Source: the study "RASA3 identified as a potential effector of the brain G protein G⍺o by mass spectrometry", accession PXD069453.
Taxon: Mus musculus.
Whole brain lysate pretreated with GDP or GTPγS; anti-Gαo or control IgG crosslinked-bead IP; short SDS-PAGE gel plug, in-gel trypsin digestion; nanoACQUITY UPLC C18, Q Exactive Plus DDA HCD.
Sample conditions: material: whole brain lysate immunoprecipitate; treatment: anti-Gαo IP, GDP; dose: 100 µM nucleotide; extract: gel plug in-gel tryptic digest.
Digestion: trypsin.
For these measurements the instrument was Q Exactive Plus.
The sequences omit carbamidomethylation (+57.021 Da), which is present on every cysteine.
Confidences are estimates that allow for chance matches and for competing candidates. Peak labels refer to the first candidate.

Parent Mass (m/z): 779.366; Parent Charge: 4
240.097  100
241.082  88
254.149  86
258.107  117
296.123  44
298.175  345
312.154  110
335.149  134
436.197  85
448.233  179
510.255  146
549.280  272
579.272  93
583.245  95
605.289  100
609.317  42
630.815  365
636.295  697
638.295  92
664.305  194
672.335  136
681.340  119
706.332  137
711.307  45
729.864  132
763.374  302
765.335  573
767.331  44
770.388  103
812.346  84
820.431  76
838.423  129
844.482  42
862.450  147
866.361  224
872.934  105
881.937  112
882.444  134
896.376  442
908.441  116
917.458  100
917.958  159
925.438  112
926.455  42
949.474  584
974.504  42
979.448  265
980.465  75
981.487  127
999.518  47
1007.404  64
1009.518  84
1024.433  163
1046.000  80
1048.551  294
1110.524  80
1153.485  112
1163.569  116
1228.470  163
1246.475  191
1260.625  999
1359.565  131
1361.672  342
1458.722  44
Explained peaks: y2 at 335.15; y3 at 448.23; y4 at 579.27; y5 at 636.30; y6 at 765.34; y7 at 896.38; y8 at 1024.43; y9 at 1153.49; b6 at 583.25; b8 at 711.31; b9 at 812.35; b10 at 925.44; b17(2+) at 838.42; b18(2+) at 881.94; b19(2+) at 917.46; b20(2+) at 981.49; b21(2+) at 1046.00; y8-17 at 1007.40; b18-18(2+) at 872.93; b19-18(2+) at 908.44; b18(2+) M+1 at 882.44; b19(2+) M+1 at 917.96
Hits:
1. SSEAAHGATLPTRGPELSAQEQMEGMLCR | 99%
Molecular formula: C126H208N40O46S3; Explained intensity: 35%; Bond coverage: 15 of 28; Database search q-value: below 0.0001; From protein: Spectrin beta chain (Sptbn2, Q68FG2); Species: Mus musculus; Stretches of unproven order: S1-H6, G7-A8, P11-L17, C28-R29